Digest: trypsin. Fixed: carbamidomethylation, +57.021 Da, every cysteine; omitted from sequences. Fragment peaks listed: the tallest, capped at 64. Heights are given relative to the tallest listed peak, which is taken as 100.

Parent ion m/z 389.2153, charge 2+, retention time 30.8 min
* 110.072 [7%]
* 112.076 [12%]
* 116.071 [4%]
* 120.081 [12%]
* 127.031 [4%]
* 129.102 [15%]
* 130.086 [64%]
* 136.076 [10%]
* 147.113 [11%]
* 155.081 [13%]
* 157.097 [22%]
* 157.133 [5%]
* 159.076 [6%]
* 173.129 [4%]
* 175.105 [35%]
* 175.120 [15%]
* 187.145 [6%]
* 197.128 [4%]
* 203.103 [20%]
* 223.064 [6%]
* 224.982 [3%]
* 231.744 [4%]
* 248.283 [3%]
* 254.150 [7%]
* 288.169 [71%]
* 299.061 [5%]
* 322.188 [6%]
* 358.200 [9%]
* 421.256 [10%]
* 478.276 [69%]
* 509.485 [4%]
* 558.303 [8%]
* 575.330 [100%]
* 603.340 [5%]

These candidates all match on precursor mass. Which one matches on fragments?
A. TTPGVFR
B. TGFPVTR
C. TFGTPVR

Best fit: A
b and y ions matched to peaks: 7 for A, 2 for B and 1 for C.

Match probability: 98%
Ion assignments:
  175.12 y1+ +R
  322.19 y2+ +F
  421.26 y3+ +V
  478.28 y4+ +G
  575.33 y5+ +P
  288.17 y5++
  203.10 b2+ +TT
  558.30 y5-NH3+
  175.11 a2+
  129.10 GV-CO internal
  155.08 PG internal
  157.10 GV internal
  254.15 PGV internal
  120.08 imm F